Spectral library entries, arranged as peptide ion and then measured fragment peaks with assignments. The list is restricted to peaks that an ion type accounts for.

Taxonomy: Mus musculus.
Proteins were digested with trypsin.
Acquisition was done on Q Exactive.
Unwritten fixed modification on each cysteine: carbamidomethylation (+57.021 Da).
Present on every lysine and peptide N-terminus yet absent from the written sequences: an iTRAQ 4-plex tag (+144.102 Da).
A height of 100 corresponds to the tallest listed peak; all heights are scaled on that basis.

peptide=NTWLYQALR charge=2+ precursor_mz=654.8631
136.08 59 Y immonium
145.11 47 cleaved tag
158.09 21 y(1)-NH3
159.09 32 W immonium
175.12 100 y(1)
231.16 16 a(1)
259.15 51 b(1)
271.18 18 y(2)-NH3
288.13 14 int. TW
288.20 12 y(2)
292.13 21 int. YQ
300.17 8 int. WL
332.20 12 a(2)
342.19 9 b(2)-H2O
342.21 16 y(3)-NH3
359.24 16 y(3)
360.20 37 b(2)
363.17 18 int. YQA
401.22 8 int. TWL
405.21 11 int. LYQ
470.27 14 y(4)-NH3
476.25 11 int. LYQA
487.30 25 y(4)
518.29 29 a(3)
546.28 38 b(3)
631.37 10 a(4)
633.34 14 y(5)-NH3
646.35 10 precursor-NH3++
650.36 79 y(5)
659.36 48 b(4)
763.45 95 y(6)
822.43 16 b(5)
949.53 73 y(7)
1050.57 93 y(8)
Conf.: very high

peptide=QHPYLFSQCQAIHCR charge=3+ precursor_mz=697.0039
110.07 20 H immonium
120.08 22 F immonium
133.04 10 C(cam) immonium
136.08 9 Y immonium
145.11 100 cleaved tag
158.09 14 y(1)-NH3
175.12 69 y(1)
236.61 9 y(3)++
273.17 28 b(1)
318.12 10 y(2)-NH3
335.15 25 y(2)
335.67 34 b(4)++
374.21 12 int. PYL
382.23 12 a(2)
392.22 22 b(5)++
410.23 69 b(2)
455.18 20 y(3)-NH3
472.21 41 y(3)
585.29 26 y(4)
642.35 10 a(4)
656.33 39 y(5)
670.34 28 b(4)
755.43 9 a(5)
767.36 12 y(6)-NH3
783.43 24 b(5)
930.50 9 b(6)
944.42 32 y(7)
1055.45 9 y(8)-NH3
1072.47 11 y(8)
1159.51 20 y(9)
1306.57 9 y(10)
Conf.: very high